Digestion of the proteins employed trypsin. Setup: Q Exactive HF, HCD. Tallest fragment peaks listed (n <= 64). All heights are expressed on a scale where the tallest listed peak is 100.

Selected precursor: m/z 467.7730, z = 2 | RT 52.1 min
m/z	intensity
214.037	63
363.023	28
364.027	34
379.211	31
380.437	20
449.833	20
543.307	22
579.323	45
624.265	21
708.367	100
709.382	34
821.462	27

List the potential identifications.
LLEK(+72.02)FGR, very likely

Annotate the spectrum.
708.367: y5; 579.323: y4; 379.211: y3; 821.462: y6

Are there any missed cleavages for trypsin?
Zero missed sites.

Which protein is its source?
LIM domain-containing protein ajuba (AJUBA, Q96IF1), residues 11 to 17.

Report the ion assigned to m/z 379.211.
m/z 379.211 is assigned as y3, that is, the last 3 residues (FGR), charge 1+.